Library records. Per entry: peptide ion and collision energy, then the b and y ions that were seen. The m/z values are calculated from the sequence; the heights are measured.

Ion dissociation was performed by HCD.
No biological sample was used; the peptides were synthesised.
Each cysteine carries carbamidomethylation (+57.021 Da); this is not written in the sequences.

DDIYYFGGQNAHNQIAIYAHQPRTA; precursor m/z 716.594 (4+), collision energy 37
(231.061, 82) [b2] (344.145, 100) [b3] (355.191, 28) [y6^2] (390.709, 10) [y7^2] (444.257, 97) [y4]
(472.241, 20) [y8^2] (507.209, 14) [b4] (564.297, 16) [y15^3] (564.301, 16) [y10^2] (572.315, 61) [y5]
(683.012, 12) [y19^3] (709.374, 87) [y6] (780.411, 81) [y7] (810.424, 11) [y14^2] (902.964, 14) [y16^2]
(943.474, 93) [y8] (1024.014, 25) [y19^2] (1056.558, 38) [y9] (1097.549, 19) [y20^2] (1127.596, 48) [y10]
(1240.680, 12) [y11]

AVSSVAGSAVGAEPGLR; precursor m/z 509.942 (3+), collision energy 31
(171.113, 10) [b2] (175.119, 17) [y1] (221.642, 19) [y4^2] (258.145, 2) [b3] (288.203, 5) [y2]
(345.224, 7) [y3] (442.277, 100) [y4] (444.245, 4) [b5] (571.320, 14) [y5] (642.357, 17) [y6]
(659.336, 4) [b8] (699.378, 95) [y7] (730.373, 13) [b9] (798.447, 10) [y8] (886.463, 4) [b11]
(957.500, 3) [b12] (1013.537, 3) [y11] (1084.575, 2) [y12]

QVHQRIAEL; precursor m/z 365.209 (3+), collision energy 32
(132.102, 100) [y1] (228.134, 6) [b2] (325.180, 21) [b5^2] (365.193, 25) [b3] (381.722, 8) [b6^2]
(417.241, 6) [b7^2] (433.746, 7) [y7^2] (481.762, 3) [b8^2] (493.252, 7) [b4] (601.367, 8) [y5]
(649.353, 6) [b5] (729.425, 17) [y6] (866.484, 3) [y7]

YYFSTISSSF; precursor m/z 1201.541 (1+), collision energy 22
(166.086, 1) [y1] (253.118, 2) [y2] (327.134, 14) [b2] (340.150, 3) [y3] (427.182, 11) [y4]
(474.202, 25) [b3] (540.266, 24) [y5] (561.234, 19) [b4] (641.314, 27) [y6] (662.282, 44) [b5]
(728.346, 28) [y7] (775.366, 100) [b6] (862.398, 43) [b7] (875.415, 37) [y8] (949.430, 21) [b8]
(1036.462, 23) [b9] (1038.478, 2) [y9]

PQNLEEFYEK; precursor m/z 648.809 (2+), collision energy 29
(147.113, 52) [y1] (226.119, 100) [b2] (276.155, 19) [y2] (340.162, 34) [b3] (439.219, 20) [y3]
(453.246, 18) [b4] (582.288, 10) [b5] (586.287, 30) [y4] (600.283, 10) [y9^2] (711.331, 20) [b6]
(715.330, 26) [y5] (844.372, 32) [y6] (858.399, 12) [b7] (957.456, 26) [y7] (1071.499, 79) [y8]
(1199.558, 27) [y9]

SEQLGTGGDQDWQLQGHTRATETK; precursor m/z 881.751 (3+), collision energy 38
(147.113, 13) [y1] (217.082, 100) [b2] (248.160, 29) [y2] (345.140, 81) [b3] (478.251, 11) [y4]
(549.288, 13) [y5] (705.389, 10) [y6] (778.402, 12) [y13^2] (806.437, 24) [y7] (943.496, 24) [y8]
(1000.517, 70) [y9] (1014.480, 14) [y18^2] (1093.515, 9) [y20^2] (1128.576, 46) [y10] (1241.660, 33) [y11]
(1369.718, 18) [y12] (1555.798, 19) [y13]

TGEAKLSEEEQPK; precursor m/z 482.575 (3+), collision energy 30
(147.113, 3) [y1] (159.076, 30) [b2] (244.166, 20) [y2] (288.119, 7) [b3] (359.156, 2) [b4]
(372.224, 4) [y3] (423.696, 1) [y7^2] (473.230, 3) [b9^2] (487.251, 2) [b5] (501.267, 9) [y4]
(544.285, 13) [y9^2] (579.804, 42) [y10^2] (600.335, 2) [b6] (630.309, 18) [y5] (644.325, 35) [y11^2]
(672.836, 100) [y12^2] (759.352, 7) [y6] (816.410, 1) [b8] (846.384, 17) [y7] (959.468, 12) [y8]
(1087.563, 1) [y9]

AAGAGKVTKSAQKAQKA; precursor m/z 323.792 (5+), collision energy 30
(143.081, 39) [b2] (200.103, 55) [b3] (218.150, 100) [y2] (328.690, 19) [b8^2] (346.208, 20) [y3]
(372.722, 16) [y7^2] (416.238, 30) [y8^2] (417.246, 57) [y4] (429.930, 11) [y12^3] (436.253, 14) [b10^2]
(448.937, 38) [y13^3] (471.772, 13) [b11^2] (472.616, 20) [y14^3] (480.285, 59) [y9^2] (491.623, 33) [y15^3]
(530.809, 65) [y10^2] (545.341, 47) [y5] (555.325, 18) [b7] (580.343, 64) [y11^2] (644.391, 18) [y12^2]
(656.373, 26) [b8] (672.902, 18) [y13^2] (673.399, 23) [y6] (744.436, 25) [y7] (831.468, 61) [y8]
(959.563, 12) [y9]

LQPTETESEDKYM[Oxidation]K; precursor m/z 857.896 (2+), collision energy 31
(147.113, 3) [y1] (242.150, 27) [b2] (294.148, 4) [y2] (457.212, 4) [y3] (585.307, 8) [y4]
(638.274, 4) [y10^2] (688.798, 4) [y11^2] (700.333, 4) [y5] (737.324, 100) [y12^2] (916.408, 10) [y7]
(1045.451, 5) [y8] (1146.498, 9) [y9] (1275.541, 4) [y10] (1376.589, 4) [y11] (1473.641, 38) [y12]

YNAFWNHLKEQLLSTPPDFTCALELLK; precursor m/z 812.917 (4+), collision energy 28
(147.113, 25) [y1] (260.197, 17) [y2] (278.114, 28) [b2] (349.151, 21) [b3] (373.281, 10) [y3]
(423.741, 8) [y7^2] (474.265, 10) [y8^2] (496.219, 5) [b4] (502.324, 14) [y4] (553.288, 7) [b13^3]
(615.408, 19) [y5] (686.445, 34) [y6] (702.366, 100) [y12^2] (772.886, 14) [b12^2] (829.428, 13) [b13^2]
(846.475, 59) [y7] (872.944, 9) [b14^2] (923.468, 15) [b15^2] (947.523, 33) [y8] (1046.484, 11) [b8]
(1078.034, 25) [b18^2] (1094.591, 14) [y9] (1209.618, 16) [y10] (1306.671, 21) [y11] (1403.724, 6) [y12]

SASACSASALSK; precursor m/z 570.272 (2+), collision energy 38
(147.113, 35) [y1] (159.076, 100) [b2] (234.145, 37) [y2] (246.108, 29) [b3] (317.146, 9) [b4]
(347.229, 22) [y3] (412.203, 10) [y8^2] (418.266, 18) [y4] (477.176, 13) [b5] (505.298, 25) [y5]
(576.335, 20) [y6] (663.367, 66) [y7] (823.398, 59) [y8] (894.435, 25) [y9] (981.467, 18) [y10]